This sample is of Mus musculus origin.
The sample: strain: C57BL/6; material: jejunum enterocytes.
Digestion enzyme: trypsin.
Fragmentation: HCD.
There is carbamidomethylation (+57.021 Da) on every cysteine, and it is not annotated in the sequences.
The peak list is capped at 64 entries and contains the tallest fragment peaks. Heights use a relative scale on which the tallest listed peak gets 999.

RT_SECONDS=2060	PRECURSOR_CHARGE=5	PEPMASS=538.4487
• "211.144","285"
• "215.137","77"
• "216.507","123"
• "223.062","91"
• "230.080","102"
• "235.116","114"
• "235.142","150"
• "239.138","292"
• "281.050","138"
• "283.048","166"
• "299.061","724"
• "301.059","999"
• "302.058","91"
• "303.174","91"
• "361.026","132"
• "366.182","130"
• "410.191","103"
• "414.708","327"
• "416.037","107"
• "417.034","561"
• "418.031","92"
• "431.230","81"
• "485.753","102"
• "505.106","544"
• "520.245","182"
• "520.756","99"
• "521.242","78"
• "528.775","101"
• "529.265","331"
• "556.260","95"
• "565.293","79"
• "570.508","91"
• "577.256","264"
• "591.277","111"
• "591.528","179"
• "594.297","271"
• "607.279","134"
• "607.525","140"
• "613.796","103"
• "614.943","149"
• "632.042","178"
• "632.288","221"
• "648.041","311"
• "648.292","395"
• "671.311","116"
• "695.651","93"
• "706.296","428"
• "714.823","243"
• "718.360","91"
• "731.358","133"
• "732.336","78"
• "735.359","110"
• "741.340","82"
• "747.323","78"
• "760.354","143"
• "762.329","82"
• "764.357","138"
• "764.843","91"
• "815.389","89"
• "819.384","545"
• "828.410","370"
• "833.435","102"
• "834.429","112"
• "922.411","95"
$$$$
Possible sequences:
1) VYM[Oxidation]GHGGKPW[Dioxidation]VSDFNHPHYQAGR | fair
Explained peaks:
y3: 303.174
y4: 431.230
y5: 594.297
y6: 731.358
y6²⁺: 366.182
y7: 828.410
y7²⁺: 414.708
y10²⁺: 613.796
y11²⁺: 671.311
y12²⁺: 714.823
y13²⁺: 764.357
y15³⁺: 614.943
y18³⁺: 695.651
y19³⁺: 741.340
y20³⁺: 760.354
b16-NH3²⁺: 922.411
a2: 235.142